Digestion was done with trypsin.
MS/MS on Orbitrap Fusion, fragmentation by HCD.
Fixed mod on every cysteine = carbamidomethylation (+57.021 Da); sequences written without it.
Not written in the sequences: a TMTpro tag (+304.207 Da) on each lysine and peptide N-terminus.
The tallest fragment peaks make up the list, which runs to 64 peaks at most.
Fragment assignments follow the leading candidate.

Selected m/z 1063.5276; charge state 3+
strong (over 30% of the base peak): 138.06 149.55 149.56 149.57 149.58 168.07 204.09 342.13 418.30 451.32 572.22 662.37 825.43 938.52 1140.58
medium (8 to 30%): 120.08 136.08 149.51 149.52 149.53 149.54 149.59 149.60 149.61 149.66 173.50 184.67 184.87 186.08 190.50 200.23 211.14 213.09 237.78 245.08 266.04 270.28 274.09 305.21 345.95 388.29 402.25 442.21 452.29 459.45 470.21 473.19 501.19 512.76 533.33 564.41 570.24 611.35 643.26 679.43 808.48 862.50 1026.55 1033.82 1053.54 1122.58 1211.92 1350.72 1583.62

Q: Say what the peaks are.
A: {"451.32": "y1 +K", "564.41": "y2 +I", "679.43": "y3 +D", "808.48": "y4 +E", "1026.55": "y6 +SM", "418.30": "b1 +L", "533.33": "b2 +D", "662.37": "b3 +E", "825.43": "b4 +Y", "938.52": "b5 +L", "1053.54": "b6 +N(deam)", "1140.58": "b7 +S", "1350.72": "b9 +PL", "342.13": "int(PDE)", "473.19": "int(DEID)", "570.24": "int(PDEID)", "136.08": "Imm-Y", "305.21": "whole tag"}

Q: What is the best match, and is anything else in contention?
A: LDEYLN(deam)SPLPDEIDENSMEDIK (high, 95%)

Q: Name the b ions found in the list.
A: b1, b2, b3, b4, b5, b6, b7 and b9.